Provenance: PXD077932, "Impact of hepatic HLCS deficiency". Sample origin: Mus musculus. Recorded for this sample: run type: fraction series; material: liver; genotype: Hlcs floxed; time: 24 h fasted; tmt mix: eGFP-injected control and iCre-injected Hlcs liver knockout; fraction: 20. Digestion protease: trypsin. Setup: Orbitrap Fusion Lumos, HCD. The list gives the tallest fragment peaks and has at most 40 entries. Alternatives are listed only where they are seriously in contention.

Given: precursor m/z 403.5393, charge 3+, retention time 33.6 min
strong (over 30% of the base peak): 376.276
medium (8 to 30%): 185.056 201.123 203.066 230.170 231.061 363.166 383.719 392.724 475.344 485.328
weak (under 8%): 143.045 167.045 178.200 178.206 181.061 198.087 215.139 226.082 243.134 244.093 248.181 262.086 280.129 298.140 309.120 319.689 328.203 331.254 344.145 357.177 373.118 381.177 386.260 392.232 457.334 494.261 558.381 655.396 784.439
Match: DDIENM(+15.99)VK(+229.16)
Conf.: 98%
Formula: C47[13C]4H86N11[15N]O19S
Monoisotopic mass: 1207.5957 Da
Mass error: +0.3 ppm
Bond coverage: 4 of 7
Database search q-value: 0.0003
Residues whose order the peaks leave open: E4-M6
Fragment assignments:
ion	m/z
y1	376.276
y2	475.344
b2	231.061
b3	344.145
y2-18	457.334
y3-64	558.381
a2	203.066
int IE-28	215.139
int EN-18	226.082
int IE	243.134
int EN	244.093
int NM(+15.99)	262.086
int IEN	357.177
whole tag	230.170